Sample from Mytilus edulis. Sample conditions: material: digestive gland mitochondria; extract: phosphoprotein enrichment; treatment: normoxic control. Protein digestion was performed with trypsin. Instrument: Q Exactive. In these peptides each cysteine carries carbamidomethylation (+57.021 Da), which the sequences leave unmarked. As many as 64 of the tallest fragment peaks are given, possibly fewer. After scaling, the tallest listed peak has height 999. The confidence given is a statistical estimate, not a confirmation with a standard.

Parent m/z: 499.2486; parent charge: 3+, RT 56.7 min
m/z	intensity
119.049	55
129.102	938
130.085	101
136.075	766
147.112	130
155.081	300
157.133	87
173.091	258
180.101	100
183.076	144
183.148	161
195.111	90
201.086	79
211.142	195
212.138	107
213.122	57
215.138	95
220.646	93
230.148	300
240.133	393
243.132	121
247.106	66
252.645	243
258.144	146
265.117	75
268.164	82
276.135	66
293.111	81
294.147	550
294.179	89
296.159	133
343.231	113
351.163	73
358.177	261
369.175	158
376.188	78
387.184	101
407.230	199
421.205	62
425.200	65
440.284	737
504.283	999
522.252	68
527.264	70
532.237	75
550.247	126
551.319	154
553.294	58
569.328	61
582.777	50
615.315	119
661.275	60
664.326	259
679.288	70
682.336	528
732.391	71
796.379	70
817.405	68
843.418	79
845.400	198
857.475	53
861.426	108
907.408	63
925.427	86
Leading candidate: EALEKEYEPLM(+15.99)K [high]
Modifications: oxidation on M11 | Monoisotopic mass: 1494.7276 Da | Error: -2.4 ppm | Explained intensity: 81% | From protein: HSP90B (MEDL_30224, A0A8S3SEB5) | Position in protein: 272-283 | Organism: Mytilus edulis | Precursor neutral mass: 1494.724 Da
Ions assigned:
119.049	55	unknown
129.102	938	y1-H2O
130.085	101	y1-NH3
136.075	766	Y immonium
147.112	130	y1
155.081	300	unknown
157.133	87	unknown
173.091	258	a2
180.101	100	unknown
183.076	144	b2-H2O
183.148	161	PL-CO internal
195.111	90	unknown
201.086	79	b2
211.142	195	PL internal
212.138	107	unknown
213.122	57	unknown
215.138	95	LE-CO internal
220.646	93	y4-CH4SO^2
230.148	300	y2-CH4SO
240.133	393	EK-H2O internal
243.132	121	LE internal
247.106	66	unknown
252.645	243	y4^2
258.144	146	EK internal
265.117	75	EY-CO internal
268.164	82	unknown
276.135	66	y2-H2O
293.111	81	EY internal
294.147	550	y2
294.179	89	unknown
296.159	133	b3-H2O
343.231	113	y3-CH4SO
351.163	73	unknown
358.177	261	PLM(+15.99) internal
369.175	158	EKE-H2O internal
376.188	78	unknown
387.184	101	EKE internal
407.230	199	y3
421.205	62	KEY internal
425.200	65	b4-H2O
440.284	737	y4-CH4SO
504.283	999	y4
522.252	68	unknown
527.264	70	y8^2
532.237	75	unknown
550.247	126	EKEY internal
551.319	154	unknown
553.294	58	b5-H2O
569.328	61	y5-CH4SO
582.777	50	y9-H2O^2
615.315	119	y5-H2O
661.275	60	unknown
664.326	259	unknown
679.288	70	unknown
682.336	528	b6-H2O
732.391	71	y6-CH4SO
796.379	70	y6
817.405	68	unknown
843.418	79	unknown
845.400	198	b7-H2O
857.475	53	unknown
861.426	108	y7-CH4SO
907.408	63	unknown
925.427	86	y7